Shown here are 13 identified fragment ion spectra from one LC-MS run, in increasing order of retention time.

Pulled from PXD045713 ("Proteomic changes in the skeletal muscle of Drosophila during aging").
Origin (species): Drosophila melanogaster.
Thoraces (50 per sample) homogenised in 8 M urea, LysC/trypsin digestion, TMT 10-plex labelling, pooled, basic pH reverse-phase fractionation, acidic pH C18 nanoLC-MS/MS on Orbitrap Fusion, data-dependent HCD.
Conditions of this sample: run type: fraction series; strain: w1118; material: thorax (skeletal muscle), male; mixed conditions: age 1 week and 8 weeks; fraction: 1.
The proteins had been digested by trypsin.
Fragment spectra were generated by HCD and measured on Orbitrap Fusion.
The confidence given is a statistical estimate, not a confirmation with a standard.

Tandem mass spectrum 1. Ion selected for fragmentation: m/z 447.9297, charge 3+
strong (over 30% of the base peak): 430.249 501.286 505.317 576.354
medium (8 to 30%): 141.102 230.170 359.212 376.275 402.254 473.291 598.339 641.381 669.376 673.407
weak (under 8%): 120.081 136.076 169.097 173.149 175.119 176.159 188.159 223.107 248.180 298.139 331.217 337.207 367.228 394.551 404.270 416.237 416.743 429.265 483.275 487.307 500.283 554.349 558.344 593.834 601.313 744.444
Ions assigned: 376.275 y1 +K[TMT6plex], 505.317 y2 +E, 576.354 y3 +A, 673.407 y4 +P, 337.207 y4^2+, 744.444 y5 +A, 359.212 b1 +[TMT6plex]-E, 430.249 b2 +A, 501.286 b3 +A, 598.339 b4 +P, 669.376 b5 +A, 487.307 y2-H2O, 558.344 y3-H2O, 483.275 b3-H2O, 331.217 a1, 402.254 a2, 473.291 a3, 641.381 a5, 141.102 int AP-CO, 169.097 int AP, 298.139 int PAE, 230.170 cleaved tag
Ranking:
#1 [TMT6plex]-EAAPAPAEK[TMT6plex], near certain, 99%
PTMs: a TMT 6/10/11-plex tag on the N-terminus and a TMT 6/10/11-plex tag on K9
Theoretical neutral mass: 1340.7706 Da
Precursor error: -2.4 ppm
Cleavages seen: 8 of 8
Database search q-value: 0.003
Protein: Aspartyl beta-hydroxylase, isoform L (Asph, A0A0B4KFS5)
Location: 558-566
Stretches of unproven order: none

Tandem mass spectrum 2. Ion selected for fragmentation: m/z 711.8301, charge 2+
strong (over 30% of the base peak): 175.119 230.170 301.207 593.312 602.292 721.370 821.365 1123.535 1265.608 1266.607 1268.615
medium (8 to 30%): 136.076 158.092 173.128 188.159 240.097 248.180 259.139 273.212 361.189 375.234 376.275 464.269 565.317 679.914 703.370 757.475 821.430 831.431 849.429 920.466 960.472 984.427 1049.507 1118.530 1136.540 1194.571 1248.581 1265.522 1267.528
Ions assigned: 175.119 y1 +R, 602.292 y4 +YYT, 301.207 b1 +[+229.1629]-A, 821.365 b6, 984.427 b7 +Y, 158.092 y1-NH3, 259.139 y2-NH3, 273.212 a1, 136.076 Imm-Y, 230.170 cleaved tag
Ranking:
#1 [+229.1629]-ASCNTDYYTR, very likely, 90%

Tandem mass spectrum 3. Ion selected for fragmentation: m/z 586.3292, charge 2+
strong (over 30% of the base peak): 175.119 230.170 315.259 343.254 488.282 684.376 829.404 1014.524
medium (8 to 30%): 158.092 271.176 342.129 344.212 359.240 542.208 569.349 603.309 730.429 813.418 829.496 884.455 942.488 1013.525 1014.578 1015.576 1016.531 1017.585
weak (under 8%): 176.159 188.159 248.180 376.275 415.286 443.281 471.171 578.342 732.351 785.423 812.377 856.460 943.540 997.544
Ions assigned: 175.119 y1 +R, 359.240 y3 +AL, 488.282 y4 +E, 603.309 y5 +D, 732.351 y6 +E, 829.404 y7 +P, 343.254 b1 +[TMT6plex]-L, 569.349 b3 +PE, 684.376 b4 +D, 813.418 b5 +E, 884.455 b6 +A, 997.544 b7 +L, 158.092 y1-NH3, 271.176 y2-NH3, 812.377 y7-NH3, 315.259 a1, 785.423 a5, 856.460 a6, 342.129 int PED, 471.171 int PEDE, 542.208 int PEDEA, 230.170 cleaved tag
Ranking:
#1 [TMT6plex]-LPEDEALR, near certain, 99%
PTMs: a TMT 6/10/11-plex tag on the N-terminus
Theoretical neutral mass: 1170.6447 Da
Precursor error: -0.8 ppm
Cleavages seen: 7 of 7
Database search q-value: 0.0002
Protein: Lysine-specific demethylase 5 (Kdm5, Q9VMJ7)
Location: 1376-1383
Stretches of unproven order: none

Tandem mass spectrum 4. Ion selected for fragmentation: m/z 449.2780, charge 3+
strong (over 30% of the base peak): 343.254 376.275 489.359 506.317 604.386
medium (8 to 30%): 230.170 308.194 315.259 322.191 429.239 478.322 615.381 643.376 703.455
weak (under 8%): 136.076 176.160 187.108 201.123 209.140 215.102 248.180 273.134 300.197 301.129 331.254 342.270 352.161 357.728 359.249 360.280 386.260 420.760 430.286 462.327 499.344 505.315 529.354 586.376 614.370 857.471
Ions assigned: 376.275 y1 +K[TMT6plex], 489.359 y2 +I, 604.386 y3 +D, 703.455 y4 +V, 420.760 y5^2+ +H, 343.254 b1 +[TMT6plex]-I, 506.317 b2 +Y, 643.376 b3 +H, 322.191 b3^2+, 857.471 b5 +VD, 429.239 b5^2+, 359.249 y1-NH3, 586.376 y3-H2O, 315.259 a1, 478.322 a2, 615.381 a3, 187.108 int VD-CO, 215.102 int VD, 273.134 int YH-CO, 301.129 int YH, 352.161 int HVD, 136.076 Imm-Y, 230.170 cleaved tag
Ranking:
#1 [TMT6plex]-IYHVDIK[TMT6plex], near certain, 99%
PTMs: a TMT 6/10/11-plex tag on the N-terminus and a TMT 6/10/11-plex tag on K7
Theoretical neutral mass: 1344.8171 Da
Precursor error: -3.7 ppm
Cleavages seen: 6 of 6
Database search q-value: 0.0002
Protein: Putative inorganic phosphate cotransporter (MFS14, Q8MRP7)
Location: 306-312
Stretches of unproven order: none

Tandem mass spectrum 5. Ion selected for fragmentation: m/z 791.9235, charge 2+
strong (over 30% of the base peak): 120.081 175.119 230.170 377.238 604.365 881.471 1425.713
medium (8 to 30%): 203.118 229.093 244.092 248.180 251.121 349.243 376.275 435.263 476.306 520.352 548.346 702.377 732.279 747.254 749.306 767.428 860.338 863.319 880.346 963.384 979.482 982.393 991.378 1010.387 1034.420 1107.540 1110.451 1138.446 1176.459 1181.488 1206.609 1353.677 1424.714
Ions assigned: 175.119 y1 +R, 702.377 y6, 979.482 y8 +YN, 1107.540 y9 +Q, 1206.609 y10 +V, 377.238 b1 +[TMT6plex]-F, 476.306 b2 +V, 604.365 b3 +Q, 767.428 b4 +Y, 881.471 b5 +N, 349.243 a1, 120.081 Imm-F, 230.170 cleaved tag
Ranking:
#1 [TMT6plex]-FVQYNPTSLER, near certain, 99%
PTMs: a TMT 6/10/11-plex tag on the N-terminus
Theoretical neutral mass: 1581.8354 Da
Precursor error: -1.9 ppm
Cleavages seen: 6 of 10
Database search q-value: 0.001
Protein: RNA polymerase II-associated factor 1 homolog (atms, Q9VN55)
Location: 57-67
Stretches of unproven order: P6-E10

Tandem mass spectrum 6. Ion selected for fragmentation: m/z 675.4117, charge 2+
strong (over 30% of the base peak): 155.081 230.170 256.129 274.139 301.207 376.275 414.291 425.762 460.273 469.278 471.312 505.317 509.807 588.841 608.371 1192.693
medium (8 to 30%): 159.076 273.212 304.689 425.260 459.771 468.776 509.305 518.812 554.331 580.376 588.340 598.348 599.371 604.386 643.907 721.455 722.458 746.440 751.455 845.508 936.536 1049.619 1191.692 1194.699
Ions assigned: 376.275 y1 +K[TMT6plex], 505.317 y2 +E, 604.386 y3 +V, 751.455 y4 +F, 936.536 y6 +GQ, 1049.619 y7 +L, 301.207 b1 +[TMT6plex]-A, 414.291 b2 +L, 471.312 b3 +G, 599.371 b4 +Q, 746.440 b5 +F, 845.508 b6 +V, 273.212 a1, 230.170 cleaved tag
Ranking:
#1 [TMT6plex]-ALGQFVEK[TMT6plex], near certain, 99%
PTMs: a TMT 6/10/11-plex tag on the N-terminus and a TMT 6/10/11-plex tag on K8
Theoretical neutral mass: 1348.8120 Da
Precursor error: -2.4 ppm
Cleavages seen: 7 of 7
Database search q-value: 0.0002
Stretches of unproven order: none

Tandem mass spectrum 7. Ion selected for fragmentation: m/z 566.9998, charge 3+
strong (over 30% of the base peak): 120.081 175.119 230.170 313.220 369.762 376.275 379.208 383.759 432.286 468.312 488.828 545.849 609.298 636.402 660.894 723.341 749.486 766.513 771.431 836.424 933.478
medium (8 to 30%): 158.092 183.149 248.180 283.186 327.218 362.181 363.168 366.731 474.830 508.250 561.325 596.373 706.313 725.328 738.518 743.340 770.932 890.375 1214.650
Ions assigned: 175.119 y1 +R, 379.208 y3 +FG, 508.250 y4 +E, 609.298 y5 +T, 723.341 y6 +N, 836.424 y7 +I, 933.478 y8 +P, 1214.650 y11 +PAL, 327.218 b4^2+, 766.513 b5 +L, 383.759 b5^2+, 432.286 b6^2+ +P, 488.828 b7^2+ +I, 545.849 b8^2+ +N, 596.373 b9^2+ +T, 660.894 b10^2+ +E, 158.092 y1-NH3, 706.313 y6-NH3, 468.312 b2-NH3, 283.186 b3-NH3^2+, 636.402 b4-NH3, 749.486 b5-NH3, 738.518 a5, 561.325 precursor-NH3^3+, 120.081 Imm-F, 230.170 cleaved tag
Ranking:
#1 [TMT6plex]-VRPALPINTEFGR, near certain, 99%
PTMs: a TMT 6/10/11-plex tag on the N-terminus
Theoretical neutral mass: 1697.9780 Da
Precursor error: -0.2 ppm
Cleavages seen: 9 of 12
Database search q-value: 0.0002
Stretches of unproven order: V1-R2, P3-A4, F11-G12

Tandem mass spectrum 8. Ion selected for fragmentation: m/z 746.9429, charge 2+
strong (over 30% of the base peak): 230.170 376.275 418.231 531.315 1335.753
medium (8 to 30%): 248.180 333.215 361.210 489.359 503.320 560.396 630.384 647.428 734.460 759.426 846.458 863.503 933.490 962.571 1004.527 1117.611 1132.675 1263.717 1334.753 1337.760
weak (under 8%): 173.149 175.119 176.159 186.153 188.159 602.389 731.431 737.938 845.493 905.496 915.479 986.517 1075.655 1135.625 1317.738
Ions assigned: 376.275 y1 +K[TMT6plex], 489.359 y2 +L, 560.396 y3 +A, 647.428 y4 +S, 734.460 y5 +S, 863.503 y6 +E, 962.571 y7 +V, 1075.655 y8 +I, 1132.675 y9 +G, 361.210 b1 +[TMT6plex]-M, 418.231 b2 +G, 531.315 b3 +I, 630.384 b4 +V, 759.426 b5 +E, 846.458 b6 +S, 933.490 b7 +S, 1004.527 b8 +A, 1117.611 b9 +L, 845.493 y6-H2O, 915.479 b7-H2O, 986.517 b8-H2O, 333.215 a1, 503.320 a3, 602.389 a4, 731.431 a5, 905.496 a7, 737.938 precursor-H2O^2+, 230.170 cleaved tag
Ranking:
#1 [TMT6plex]-MGIVESSALK[TMT6plex], near certain, 99%
PTMs: a TMT 6/10/11-plex tag on the N-terminus and a TMT 6/10/11-plex tag on K10
Theoretical neutral mass: 1491.8736 Da
Precursor error: -1.6 ppm
Cleavages seen: 9 of 9
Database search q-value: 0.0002
Protein: Serine/threonine-protein phosphatase rdgC (rdgC, P40421)
Location: 424-433
Stretches of unproven order: none

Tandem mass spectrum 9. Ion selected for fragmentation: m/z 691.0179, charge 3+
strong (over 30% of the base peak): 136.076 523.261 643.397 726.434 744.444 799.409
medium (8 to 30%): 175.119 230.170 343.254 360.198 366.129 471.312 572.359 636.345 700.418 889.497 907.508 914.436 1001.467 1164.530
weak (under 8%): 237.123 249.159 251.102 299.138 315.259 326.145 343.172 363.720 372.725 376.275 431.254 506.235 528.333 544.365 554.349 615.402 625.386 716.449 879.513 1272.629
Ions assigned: 175.119 y1 +R, 360.198 y3 +GQ, 523.261 y4 +Y, 636.345 y5 +L, 799.409 y6 +Y, 914.436 y7 +D, 1001.467 y8 +S, 1164.530 y9 +Y, 343.254 b1 +[TMT6plex]-L, 471.312 b2 +Q, 572.359 b3 +T, 643.397 b4 +A, 744.444 b5 +T, 907.508 b6 +Y, 1272.629 b9 +YSD, 343.172 y3-NH3, 506.235 y4-NH3, 554.349 b3-H2O, 625.386 b4-H2O, 726.434 b5-H2O, 889.497 b6-H2O, 315.259 a1, 544.365 a3, 615.402 a4, 716.449 a5, 879.513 a6, 251.102 int YS, 366.129 int YSD, 136.076 Imm-Y, 230.170 cleaved tag
Ranking:
#1 [TMT6plex]-LQTATYYSDYLYGQR, near certain, 99%
PTMs: a TMT 6/10/11-plex tag on the N-terminus
Theoretical neutral mass: 2070.0261 Da
Precursor error: +2.8 ppm
Cleavages seen: 13 of 14
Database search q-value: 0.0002
Protein: SD08189p (Dmel\CG5646, Q9VB24)
Location: 129-143
Stretches of unproven order: G13-Q14

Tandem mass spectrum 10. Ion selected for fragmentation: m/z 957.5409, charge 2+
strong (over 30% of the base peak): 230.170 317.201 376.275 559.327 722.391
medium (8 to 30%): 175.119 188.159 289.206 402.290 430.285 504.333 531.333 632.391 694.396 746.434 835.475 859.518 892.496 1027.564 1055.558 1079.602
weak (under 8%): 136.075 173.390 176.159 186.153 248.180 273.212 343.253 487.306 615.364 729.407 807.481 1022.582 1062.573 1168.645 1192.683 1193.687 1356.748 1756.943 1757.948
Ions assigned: 376.275 y1 +K[TMT6plex], 504.333 y2 +Q, 632.391 y3 +Q, 746.434 y4 +N, 859.518 y5 +L, 1022.582 y6 +Y, 1079.602 y7 +G, 1192.683 y8 +I, 317.201 b1 +[TMT6plex]-S, 430.285 b2 +I, 559.327 b3 +E, 722.391 b4 +Y, 835.475 b5 +I, 892.496 b6 +G, 1055.558 b7 +Y, 1168.645 b8 +L, 487.306 y2-NH3, 615.364 y3-NH3, 729.407 y4-NH3, 1062.573 y7-NH3, 289.206 a1, 402.290 a2, 531.333 a3, 694.396 a4, 807.481 a5, 1027.564 a7, 136.075 Imm-Y, 230.170 cleaved tag, 1193.687 y8 isotope
Ranking:
#1 [TMT6plex]-SIEYIGYLNQQK[TMT6plex], near certain, 99%
PTMs: a TMT 6/10/11-plex tag on the N-terminus and a TMT 6/10/11-plex tag on K12
Theoretical neutral mass: 1913.0664 Da
Precursor error: +0.4 ppm
Cleavages seen: 11 of 11
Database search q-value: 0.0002
Protein: BHLHZip transcription factor BIGMAX (bigmax, Q9GQP6)
Location: 120-131
Stretches of unproven order: none

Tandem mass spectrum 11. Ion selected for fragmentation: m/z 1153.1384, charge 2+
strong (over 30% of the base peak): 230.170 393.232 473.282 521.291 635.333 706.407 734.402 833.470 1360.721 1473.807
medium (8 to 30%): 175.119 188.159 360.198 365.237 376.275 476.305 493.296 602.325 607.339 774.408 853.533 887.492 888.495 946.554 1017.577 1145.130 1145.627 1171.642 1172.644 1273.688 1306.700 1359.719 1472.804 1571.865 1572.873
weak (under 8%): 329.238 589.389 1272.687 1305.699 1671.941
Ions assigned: 175.119 y1 +R, 360.198 y3 +GQ, 473.282 y4 +L, 602.325 y5 +E, 774.408 y7 +AT, 887.492 y8 +I, 1171.642 y11 +GNI, 1272.687 y12 +T, 1359.719 y13 +S, 1472.804 y14 +I, 1571.865 y15 +V, 393.232 b1 +[TMT6plex]-Y, 521.291 b2 +Q, 635.333 b3 +N, 734.402 b4 +V, 833.470 b5 +V, 946.554 b6 +I, 1305.699 b10, 365.237 a1, 493.296 a2, 607.339 a3, 706.407 a4, 230.170 cleaved tag, 888.495 y8 isotope, 1172.644 y11 isotope, 1273.688 y12 isotope, 1306.700 b10 isotope, 1360.721 y13 isotope
Ranking:
#1 [TMT6plex]-YQNVVISTGNIIATELGQR, near certain, 99%
PTMs: a TMT 6/10/11-plex tag on the N-terminus
Theoretical neutral mass: 2304.2640 Da
Precursor error: -0.8 ppm
Cleavages seen: 15 of 18
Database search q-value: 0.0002
Protein: GCS light chain (Gclm, Q9VCW6)
Location: 9-27
Stretches of unproven order: G9-N10, A13-T14, G17-Q18

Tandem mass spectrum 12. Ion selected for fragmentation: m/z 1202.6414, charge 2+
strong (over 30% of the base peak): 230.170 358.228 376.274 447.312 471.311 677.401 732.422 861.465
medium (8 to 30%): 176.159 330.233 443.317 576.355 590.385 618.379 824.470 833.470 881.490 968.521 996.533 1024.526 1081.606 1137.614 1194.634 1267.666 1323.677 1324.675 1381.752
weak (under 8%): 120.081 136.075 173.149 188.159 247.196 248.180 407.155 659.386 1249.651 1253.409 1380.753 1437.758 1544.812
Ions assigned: 376.274 y1 +K[TMT6plex], 447.312 y2 +A, 576.355 y3 +E, 677.401 y4 +T, 824.470 y5 +F, 881.490 y6 +G, 968.521 y7 +S, 1081.606 y8 +L, 1267.666 y10 +GE, 1380.753 y11 +L, 358.228 b1 +[TMT6plex]-Q, 471.311 b2 +L, 618.379 b3 +F, 732.422 b4 +N, 861.465 b5 +E, 1024.526 b6 +Y, 1137.614 b7 +L, 1194.634 b8 +G, 1323.677 b9 +E, 659.386 y4-H2O, 1249.651 y10-H2O, 330.233 a1, 443.317 a2, 590.385 a3, 833.470 a5, 996.533 a6, 407.155 int NEY, 120.081 Imm-F, 136.075 Imm-Y, 230.170 cleaved tag, 1324.675 b9 isotope
Ranking:
#1 [TMT6plex]-QLFNEYLGELSGFTEAK[TMT6plex], near certain, 99%
PTMs: a TMT 6/10/11-plex tag on the N-terminus and a TMT 6/10/11-plex tag on K17
Theoretical neutral mass: 2403.2728 Da
Precursor error: -1.9 ppm
Cleavages seen: 16 of 16
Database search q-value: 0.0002
Protein: Uncharacterized protein, isoform C (mdcds_8484, M9PCP3)
Location: 488-504
Stretches of unproven order: none

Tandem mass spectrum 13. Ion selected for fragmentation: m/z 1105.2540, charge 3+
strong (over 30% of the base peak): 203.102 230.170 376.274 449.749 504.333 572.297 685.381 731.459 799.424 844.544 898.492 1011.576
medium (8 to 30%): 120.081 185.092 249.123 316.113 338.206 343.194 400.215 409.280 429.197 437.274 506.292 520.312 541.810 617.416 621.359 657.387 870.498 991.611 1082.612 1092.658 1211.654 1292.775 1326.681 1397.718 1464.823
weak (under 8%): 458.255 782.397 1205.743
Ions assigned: 376.274 y1 +K[TMT6plex], 504.333 y2 +Q, 617.416 y3 +L, 731.459 y4 +N, 844.544 y5 +L, 991.611 y6 +F, 1092.658 y7 +T, 1205.743 y8 +L, 1292.775 y9 +S, 1464.823 y11 +GD, 458.255 b2 +[TMT6plex]-NN, 572.297 b3 +N, 685.381 b4 +I, 799.424 b5 +N, 898.492 b6 +V, 1011.576 b7 +L, 1082.612 b8 +A, 1211.654 b9 +E, 1326.681 b10 +D, 1397.718 b11 +A, 782.397 b5-NH3, 657.387 a4, 870.498 a6, 249.123 int FT, 316.113 int AED, 429.197 int LAED, 120.081 Imm-F, 230.170 cleaved tag
Ranking:
#1 [TMT6plex]-NNNINVLAEDAFTGFGDSLTFLNLQK[TMT6plex], near certain, 99%
PTMs: a TMT 6/10/11-plex tag on the N-terminus and a TMT 6/10/11-plex tag on K26
Theoretical neutral mass: 3312.7396 Da
Precursor error: +0.2 ppm
Cleavages seen: 20 of 25
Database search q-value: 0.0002
Stretches of unproven order: N1-N2, F12-F15, G16-D17